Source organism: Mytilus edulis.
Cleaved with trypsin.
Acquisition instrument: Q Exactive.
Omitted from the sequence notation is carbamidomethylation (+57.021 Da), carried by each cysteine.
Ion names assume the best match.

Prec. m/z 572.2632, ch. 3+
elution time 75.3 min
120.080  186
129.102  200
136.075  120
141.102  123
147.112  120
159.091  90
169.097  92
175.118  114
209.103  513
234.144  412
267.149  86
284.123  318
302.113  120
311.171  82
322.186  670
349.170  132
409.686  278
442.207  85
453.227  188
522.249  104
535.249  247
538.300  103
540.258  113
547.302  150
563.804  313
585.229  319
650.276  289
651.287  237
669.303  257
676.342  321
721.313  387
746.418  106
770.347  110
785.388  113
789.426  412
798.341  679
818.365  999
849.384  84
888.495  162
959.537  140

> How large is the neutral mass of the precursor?
Result 1713.768 Da; calc: (m/z − 1.00728) × 3.

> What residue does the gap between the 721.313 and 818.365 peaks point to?
Spacing 97.052 -> proline (P), residue mass 97.053.

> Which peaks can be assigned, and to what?
818.365,y7
798.341,b7
322.186,b3
209.103,b2
234.144,y2
721.313,y6
585.229,PADWD internal
284.123,PAD internal
650.276,y5
409.686,y7^2
669.303,b6
535.249,y4
651.287,b6-H2O
129.102,y1-H2O
453.227,b4
349.170,y3
141.102,PA-CO internal
302.113,DW internal
147.112,y1
540.258,b5
770.347,a7
522.249,b5-H2O
169.097,PA internal
159.091,W immonium

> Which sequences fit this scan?
AHLMSEEVPADWDSK
Certainty: secure, 99%

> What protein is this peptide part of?
Protein disulfide-isomerase (MEDL_49254, A0A8S3TYR7), residues 349 to 363.